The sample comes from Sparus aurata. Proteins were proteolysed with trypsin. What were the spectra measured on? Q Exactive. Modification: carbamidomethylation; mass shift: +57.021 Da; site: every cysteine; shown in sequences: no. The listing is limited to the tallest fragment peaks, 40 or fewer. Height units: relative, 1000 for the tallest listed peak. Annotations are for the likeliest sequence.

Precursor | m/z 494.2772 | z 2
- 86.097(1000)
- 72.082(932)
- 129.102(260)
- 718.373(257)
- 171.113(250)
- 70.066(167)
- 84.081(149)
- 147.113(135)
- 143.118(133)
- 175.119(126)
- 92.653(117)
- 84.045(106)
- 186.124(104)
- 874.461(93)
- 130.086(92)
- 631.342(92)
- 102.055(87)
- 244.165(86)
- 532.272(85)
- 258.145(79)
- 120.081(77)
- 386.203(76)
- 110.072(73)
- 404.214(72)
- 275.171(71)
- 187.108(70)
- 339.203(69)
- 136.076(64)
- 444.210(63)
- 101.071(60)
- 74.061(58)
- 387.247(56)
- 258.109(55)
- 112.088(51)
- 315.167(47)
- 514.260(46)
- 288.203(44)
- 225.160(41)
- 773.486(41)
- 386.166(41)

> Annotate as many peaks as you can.
86.10: Imm-L/I, 72.08: Imm-V, 129.10: y1-18, 718.37: y6, 171.11: b2, 84.08: Imm-K-17, 147.11: y1, 143.12: a2, 84.05: Imm-E-18, 874.46: y8, 130.09: y1-17, 631.34: y5, 102.06: Imm-E, 532.27: y4, 258.15: y2-17, 386.20: y3-18, 404.21: y3, 275.17: y2, 187.11: int. VS, 339.20: b4-18, 444.21: int. SVQE, 101.07: Imm-Q, 258.11: int. QE, 315.17: int. SVQ, 514.26: y4-18, 386.17: int. QEQ

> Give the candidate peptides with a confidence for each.
1. LGVSVQEQK (confidence 99%)

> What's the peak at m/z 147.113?
Ion y1 is the peak at m/z 147.113: the last residue (K), charge 1+.

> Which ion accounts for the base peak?
m/z 86.097 is identified as Imm-L/I, representing the immonium ion of leucine or isoleucine.

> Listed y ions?
y1, y2, y3, y4, y5, y6 and y8.

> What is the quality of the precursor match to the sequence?
The mass error is +0.2 ppm, as the calculated m/z is 494.2771.